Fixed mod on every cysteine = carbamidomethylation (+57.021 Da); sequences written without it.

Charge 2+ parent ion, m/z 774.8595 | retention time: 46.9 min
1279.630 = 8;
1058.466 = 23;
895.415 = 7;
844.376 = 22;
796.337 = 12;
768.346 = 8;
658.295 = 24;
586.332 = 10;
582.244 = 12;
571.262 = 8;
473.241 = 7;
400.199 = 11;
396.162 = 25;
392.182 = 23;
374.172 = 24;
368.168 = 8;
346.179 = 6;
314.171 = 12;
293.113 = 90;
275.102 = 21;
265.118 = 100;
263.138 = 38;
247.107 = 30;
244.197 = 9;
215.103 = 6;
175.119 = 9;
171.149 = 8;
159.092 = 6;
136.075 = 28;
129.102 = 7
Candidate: EYVVDVWSGNHPF
Match probability: 0.99
Competing matches: none in contention
Molecular formula: C73H97N17O21
Theoretical neutral mass: 1547.7045 Da
Bonds covered: 8 of 12
Protein: Large ribosomal subunit protein bL31c (RPL31, Q9FWS4)
Position in protein: 79-91
Organism: Arabidopsis thaliana
Matched peaks: 136.075 Y immonium, 159.092 W immonium, 215.103 VD internal, 263.138 y2+, 265.118 a2+, 275.102 b2-H2O+, 293.113 b2+, 314.171 VVD internal, 374.172 b3-H2O+, 392.182 b3+, 396.162 SGNH internal, 400.199 y3+, 473.241 b4-H2O+, 571.262 y5+, 658.295 y6+, 844.376 y7+, 1058.466 y9+

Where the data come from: The sample material stems from Arabidopsis thaliana. Sample conditions: material: seedlings; genotype: expressing LTi6b-GFP; treatment: control bait LTi6b-GFP; time: 10 days old; extract: GFP-Trap immunoprecipitation, on-bead trypsin digest. Cleavage enzyme: trypsin. Measured on Q Exactive (HCD).